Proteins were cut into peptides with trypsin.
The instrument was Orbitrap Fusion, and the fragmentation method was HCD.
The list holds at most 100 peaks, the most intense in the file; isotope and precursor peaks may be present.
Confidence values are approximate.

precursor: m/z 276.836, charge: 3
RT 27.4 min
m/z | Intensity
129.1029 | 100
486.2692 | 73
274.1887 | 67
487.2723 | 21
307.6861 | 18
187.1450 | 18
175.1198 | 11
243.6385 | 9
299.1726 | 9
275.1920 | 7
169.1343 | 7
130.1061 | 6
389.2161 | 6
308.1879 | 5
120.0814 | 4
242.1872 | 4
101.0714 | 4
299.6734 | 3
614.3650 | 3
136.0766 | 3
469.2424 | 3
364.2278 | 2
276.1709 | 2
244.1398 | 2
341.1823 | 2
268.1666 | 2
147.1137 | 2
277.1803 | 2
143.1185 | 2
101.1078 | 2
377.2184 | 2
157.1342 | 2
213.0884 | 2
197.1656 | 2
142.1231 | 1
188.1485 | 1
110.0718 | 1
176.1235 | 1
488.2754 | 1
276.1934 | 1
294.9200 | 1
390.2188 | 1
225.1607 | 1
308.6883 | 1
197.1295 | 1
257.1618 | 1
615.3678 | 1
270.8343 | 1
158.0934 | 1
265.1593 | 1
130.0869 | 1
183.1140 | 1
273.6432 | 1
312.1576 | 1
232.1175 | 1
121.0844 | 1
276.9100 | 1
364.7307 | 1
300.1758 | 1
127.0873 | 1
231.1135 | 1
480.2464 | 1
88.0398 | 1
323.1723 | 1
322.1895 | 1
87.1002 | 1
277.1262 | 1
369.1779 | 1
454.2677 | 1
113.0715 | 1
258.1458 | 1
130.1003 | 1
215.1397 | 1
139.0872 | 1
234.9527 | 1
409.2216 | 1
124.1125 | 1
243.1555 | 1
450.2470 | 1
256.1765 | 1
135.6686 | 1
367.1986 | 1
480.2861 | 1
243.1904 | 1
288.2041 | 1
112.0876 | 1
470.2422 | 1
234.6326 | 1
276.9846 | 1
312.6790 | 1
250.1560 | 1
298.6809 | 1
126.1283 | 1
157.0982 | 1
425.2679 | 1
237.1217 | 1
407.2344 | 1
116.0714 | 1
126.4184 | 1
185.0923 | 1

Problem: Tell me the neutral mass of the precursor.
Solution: 827.486 Da, where the mass equals 3 times (m/z − 1.00728).

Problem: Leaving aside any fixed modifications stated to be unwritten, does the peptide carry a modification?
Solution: No, there is none to report.

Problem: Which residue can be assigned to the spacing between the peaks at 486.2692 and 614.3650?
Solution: The step is 128.0958; lysine (K) has residue mass 128.0950 and matches it.

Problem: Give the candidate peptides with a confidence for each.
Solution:
* TIKPDVR (prob. 0.99)

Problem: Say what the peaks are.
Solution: 175.1198 y1 +R; 274.1887 y2 +V; 389.2161 y3 +D; 486.2692 y4 +P; 243.6385 y4++; 614.3650 y5 +K; 307.6861 y5++; 364.2278 y6++ +I; 243.1555 y6+++; 215.1397 b2 +TI; 158.0934 y1-NH3; 256.1765 y2-H2O; 257.1618 y2-NH3; 469.2424 y4-NH3; 234.6326 y4-H2O++; 298.6809 y5-H2O++; 299.1726 y5-NH3++; 197.1295 b2-H2O; 187.1450 a2; 270.8343 precursor-H2O+++; 185.0923 internal PD-CO; 213.0884 internal PD; 242.1872 internal IK; 312.1576 internal PDV; 341.1823 internal KPD; 454.2677 internal IKPD; 88.0398 imm(D); 101.1078 imm(K); 112.0876 imm(R-NH3); 176.1235 y1 13C; 188.1485 a2 13C; 243.1904 internal IK 13C; 244.1398 y4++ 13C; 275.1920 y2 13C; 276.1934 y2 13C2; 299.6734 y5-NH3++ 13C; 300.1758 y5-NH3++ 13C2; 308.1879 y5++ 13C; 308.6883 y5++ 13C2; 364.7307 y6++ 13C; 390.2188 y3 13C; 470.2422 y4-NH3 13C; 487.2723 y4 13C; 488.2754 y4 13C2; 615.3678 y5 13C